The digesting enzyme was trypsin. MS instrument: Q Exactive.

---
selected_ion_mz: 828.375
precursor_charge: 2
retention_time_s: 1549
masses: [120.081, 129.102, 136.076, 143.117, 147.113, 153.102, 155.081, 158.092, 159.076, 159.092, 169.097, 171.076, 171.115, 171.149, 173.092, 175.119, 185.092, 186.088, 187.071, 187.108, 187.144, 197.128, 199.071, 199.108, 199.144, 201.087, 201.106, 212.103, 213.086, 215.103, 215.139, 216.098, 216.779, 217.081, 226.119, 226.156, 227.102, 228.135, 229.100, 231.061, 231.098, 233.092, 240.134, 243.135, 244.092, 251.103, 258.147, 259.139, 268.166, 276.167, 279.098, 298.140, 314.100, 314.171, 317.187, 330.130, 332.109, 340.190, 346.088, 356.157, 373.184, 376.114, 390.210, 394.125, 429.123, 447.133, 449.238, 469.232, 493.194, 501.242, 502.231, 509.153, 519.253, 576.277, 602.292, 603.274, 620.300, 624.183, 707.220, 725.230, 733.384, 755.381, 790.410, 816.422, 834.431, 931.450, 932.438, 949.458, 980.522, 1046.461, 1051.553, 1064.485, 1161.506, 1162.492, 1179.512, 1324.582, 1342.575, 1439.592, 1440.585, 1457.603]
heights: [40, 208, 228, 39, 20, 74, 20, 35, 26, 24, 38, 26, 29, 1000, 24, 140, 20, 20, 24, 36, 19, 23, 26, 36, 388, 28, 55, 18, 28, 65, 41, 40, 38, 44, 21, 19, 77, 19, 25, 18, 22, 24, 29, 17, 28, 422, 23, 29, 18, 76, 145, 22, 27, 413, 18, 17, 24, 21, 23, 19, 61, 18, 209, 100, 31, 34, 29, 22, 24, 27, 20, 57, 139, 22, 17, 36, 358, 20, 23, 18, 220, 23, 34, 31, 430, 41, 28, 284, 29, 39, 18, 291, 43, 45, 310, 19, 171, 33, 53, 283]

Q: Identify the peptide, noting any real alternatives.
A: VVDYDDDTLTENTR 99%

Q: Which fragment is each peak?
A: [(136.076, "Imm-Y"), (158.092, "y1-NH3"), (171.149, "a2"), (175.119, "y1"), (187.108, "internal VD-CO"), (187.144, "internal TL-CO"), (197.128, "internal TL-H2O"), (199.071, "internal DT-H2O"), (199.144, "b2"), (213.086, "internal TE-H2O"), (215.103, "internal VD"), (215.139, "internal TL"), (216.098, "internal NT"), (217.081, "internal DT"), (231.061, "internal DD"), (231.098, "internal TE"), (244.092, "internal EN"), (251.103, "internal DY-CO"), (259.139, "y2-NH3"), (276.167, "y2"), (279.098, "internal DY"), (314.100, "internal DDT-H2O"), (314.171, "b3"), (332.109, "internal DDT"), (346.088, "internal DDD"), (373.184, "y3-NH3"), (390.210, "y3"), (394.125, "internal DYD"), (447.133, "internal DDDT"), (493.194, "internal VDYD"), (501.242, "y4-H2O"), (502.231, "y4-NH3"), (509.153, "internal DYDD"), (519.253, "y4"), (602.292, "y5-H2O"), (603.274, "y5-NH3"), (620.300, "y5"), (733.384, "y6"), (816.422, "y7-H2O"), (834.431, "y7"), (931.450, "y8-H2O"), (932.438, "y8-NH3"), (949.458, "y8"), (1064.485, "y9"), (1161.506, "y10-H2O"), (1162.492, "y10-NH3"), (1179.512, "y10"), (1342.575, "y11"), (1439.592, "y12-H2O"), (1440.585, "y12-NH3"), (1457.603, "y12")]